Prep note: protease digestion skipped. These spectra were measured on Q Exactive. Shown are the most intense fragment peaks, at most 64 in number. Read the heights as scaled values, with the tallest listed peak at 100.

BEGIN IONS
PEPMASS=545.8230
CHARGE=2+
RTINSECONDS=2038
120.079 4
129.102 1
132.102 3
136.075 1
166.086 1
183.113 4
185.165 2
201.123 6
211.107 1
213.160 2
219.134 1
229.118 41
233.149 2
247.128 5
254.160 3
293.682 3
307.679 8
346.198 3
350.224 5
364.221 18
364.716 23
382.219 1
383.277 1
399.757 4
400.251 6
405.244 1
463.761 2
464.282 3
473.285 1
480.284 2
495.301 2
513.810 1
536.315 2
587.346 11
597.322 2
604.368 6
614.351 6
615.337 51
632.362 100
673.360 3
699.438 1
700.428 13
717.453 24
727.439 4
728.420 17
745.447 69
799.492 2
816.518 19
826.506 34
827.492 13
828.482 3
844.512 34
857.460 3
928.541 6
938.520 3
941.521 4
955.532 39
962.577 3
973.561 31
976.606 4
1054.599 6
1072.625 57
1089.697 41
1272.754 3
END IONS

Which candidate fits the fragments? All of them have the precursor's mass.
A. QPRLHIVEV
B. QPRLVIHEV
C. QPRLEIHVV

A.

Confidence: near certain, 99%
Marked peaks:
185.17,int IV-CO
213.16,int IV
229.12,y2-H2O
247.13,y2
254.16,int PR
307.68,b5-H2O^2+
346.20,y3
364.22,b6-H2O^2+
364.72,b6-NH3^2+
382.22,b3
495.30,b4
604.37,a5
614.35,b5-H2O
615.34,b5-NH3
632.36,b5
717.45,a6
727.44,b6-H2O
728.42,b6-NH3
745.45,b6
816.52,a7
826.51,b7-H2O
827.49,b7-NH3
844.51,b7
962.58,y8
973.56,b8